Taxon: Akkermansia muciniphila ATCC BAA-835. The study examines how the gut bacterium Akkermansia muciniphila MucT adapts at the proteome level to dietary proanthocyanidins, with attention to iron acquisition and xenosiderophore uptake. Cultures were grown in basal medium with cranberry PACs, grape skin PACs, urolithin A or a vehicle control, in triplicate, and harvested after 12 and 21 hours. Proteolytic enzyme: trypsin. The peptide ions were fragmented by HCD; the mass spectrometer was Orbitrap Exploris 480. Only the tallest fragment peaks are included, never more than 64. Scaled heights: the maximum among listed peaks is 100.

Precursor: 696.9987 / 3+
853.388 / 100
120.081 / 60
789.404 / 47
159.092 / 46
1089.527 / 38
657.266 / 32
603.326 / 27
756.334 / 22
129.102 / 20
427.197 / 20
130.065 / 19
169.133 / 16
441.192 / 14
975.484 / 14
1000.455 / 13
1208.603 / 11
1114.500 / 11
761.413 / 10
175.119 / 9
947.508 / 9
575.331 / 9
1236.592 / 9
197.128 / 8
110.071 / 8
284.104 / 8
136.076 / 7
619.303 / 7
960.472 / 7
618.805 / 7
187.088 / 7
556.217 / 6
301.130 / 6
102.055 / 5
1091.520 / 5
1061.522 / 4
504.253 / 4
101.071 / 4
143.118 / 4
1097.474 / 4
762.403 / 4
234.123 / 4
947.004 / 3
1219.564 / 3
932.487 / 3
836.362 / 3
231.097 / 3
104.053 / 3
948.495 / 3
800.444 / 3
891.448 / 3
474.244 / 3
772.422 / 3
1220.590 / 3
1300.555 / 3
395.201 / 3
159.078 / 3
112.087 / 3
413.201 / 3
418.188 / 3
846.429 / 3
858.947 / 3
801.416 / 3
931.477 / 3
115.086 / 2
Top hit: RPSYVWWNFPVTDYCR [99%]
Elemental formula: C99H133N25O24S | Theoretical neutral mass: 2087.9676 Da | Intensity explained: 79% | Protein match: Hyalurononglucosaminidase (Amuc_0052, B2ULA9)
Fragment matches: {"imm R-NH3": 112.087, "imm F": 120.081, "imm Y": 136.076, "imm W": 159.092, "PV-CO internal": 169.133, "y1": 175.119, "PV internal": 197.128, "WN internal": 301.130, "b6^2": 395.201, "PVTD internal": 413.201, "y7-H2O^2": 418.188, "y7^2": 427.197, "y3": 441.192, "b4": 504.253, "y4": 556.217, "a5": 575.331, "b5": 603.326, "b9^2": 618.805, "b9^2 iso1": 619.303, "y5": 657.266, "y6": 756.334, "a6": 761.413, "b6": 789.404, "y7-NH3": 836.362, "y7": 853.388, "b7": 975.484, "y8": 1000.455, "b8": 1089.527, "y9-NH3": 1097.474, "y9": 1114.500, "a9": 1208.603, "b9-NH3": 1219.564, "b9": 1236.592}